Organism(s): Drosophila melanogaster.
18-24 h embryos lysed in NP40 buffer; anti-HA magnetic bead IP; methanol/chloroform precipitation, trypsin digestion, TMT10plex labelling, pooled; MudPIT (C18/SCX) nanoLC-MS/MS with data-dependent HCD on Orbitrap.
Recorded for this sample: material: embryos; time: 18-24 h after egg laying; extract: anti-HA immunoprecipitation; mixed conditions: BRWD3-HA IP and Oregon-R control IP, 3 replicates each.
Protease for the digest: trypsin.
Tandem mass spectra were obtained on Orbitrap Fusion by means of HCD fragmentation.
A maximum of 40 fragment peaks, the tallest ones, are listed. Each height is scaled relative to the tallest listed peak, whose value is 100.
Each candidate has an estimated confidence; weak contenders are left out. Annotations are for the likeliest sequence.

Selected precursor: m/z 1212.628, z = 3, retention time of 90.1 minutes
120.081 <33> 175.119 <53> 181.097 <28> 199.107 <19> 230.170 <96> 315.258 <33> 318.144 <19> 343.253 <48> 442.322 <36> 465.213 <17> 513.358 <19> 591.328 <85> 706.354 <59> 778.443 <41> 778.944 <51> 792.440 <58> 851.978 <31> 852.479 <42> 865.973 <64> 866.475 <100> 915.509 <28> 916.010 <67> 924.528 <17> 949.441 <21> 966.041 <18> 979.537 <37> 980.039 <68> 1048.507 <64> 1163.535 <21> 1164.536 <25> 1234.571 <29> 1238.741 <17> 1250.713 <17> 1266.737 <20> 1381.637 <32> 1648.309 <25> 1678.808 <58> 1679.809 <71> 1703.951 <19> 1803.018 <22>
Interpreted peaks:
- 120.081: immonium F
- 175.119: y1
- 181.097: int. PT-H2O
- 199.107: int. PT
- 230.170: whole tag
- 315.258: a1
- 318.144: int. PGY
- 343.253: b1
- 442.322: b2
- 465.213: int. PGYF
- 513.358: b3
- 591.328: y5
- 706.354: y6
- 792.440: b14^2
- 865.973: b15^2
- 866.475: b15^2 iso1
- 915.509: b16^2
- 949.441: y8
- 979.537: b17^2
- 980.039: b17^2 iso1
- 1048.507: y9
- 1163.535: y10
- 1164.536: y10 iso1
- 1234.571: y11
- 1238.741: a11
- 1266.737: b11
- 1381.637: y12
- 1678.808: y15
- 1679.809: y15 iso1
Possible peptides:
- [TMT6plex]-LVAGGSRPEGLPGYFVQPTVFADVQDDMTIAR | 0.99
Formula: C160[13C]4H256N41[15N]O49S | Theoretical neutral mass: 3634.8657 Da | Explained intensity: 78% | Bond coverage: 16 of 31 | Neutral mass: 3634.862 Da